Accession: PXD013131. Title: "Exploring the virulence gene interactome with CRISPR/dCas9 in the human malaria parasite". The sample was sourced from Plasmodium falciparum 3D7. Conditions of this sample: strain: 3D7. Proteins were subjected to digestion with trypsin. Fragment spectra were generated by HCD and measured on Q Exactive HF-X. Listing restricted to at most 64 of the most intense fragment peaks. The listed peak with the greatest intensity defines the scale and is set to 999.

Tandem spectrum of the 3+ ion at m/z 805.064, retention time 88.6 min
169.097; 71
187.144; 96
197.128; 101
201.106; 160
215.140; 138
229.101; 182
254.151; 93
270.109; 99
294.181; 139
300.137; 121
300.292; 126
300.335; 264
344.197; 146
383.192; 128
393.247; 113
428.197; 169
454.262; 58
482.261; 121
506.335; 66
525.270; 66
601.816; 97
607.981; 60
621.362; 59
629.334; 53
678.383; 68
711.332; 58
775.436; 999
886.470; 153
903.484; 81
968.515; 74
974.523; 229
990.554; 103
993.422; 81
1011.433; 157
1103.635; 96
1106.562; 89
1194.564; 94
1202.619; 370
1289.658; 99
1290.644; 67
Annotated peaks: y7 775.436 | y11 1202.619 | y9 974.523 | int PM 229.101 | int PMAQ 428.197 | int PM-CO 201.106 | b9 1011.433 | y8-NH3 886.470 | b3-H2O 344.197 | y2 294.181 | b2 215.140 | int PGDL 383.192 | int PMA 300.137 | int PGDLV 482.261 | y3 393.247 | y3^2 197.128 | y12 1289.658 | int PGD 270.109 | y11^2 601.816 | a2 187.144 | y8 903.484 | b9-H2O 993.422 | y6 678.383 | b4 525.270 | y4 506.335 | y5 621.362 | b6 711.332
ID: ITFYGEGDQLSPMAQPGDLVFK
ID confidence: 99%
Runners-up: none close
PTMs: none
Intensity explained: 77%
Organism: Plasmodium falciparum
Observed mass: 2412.170 Da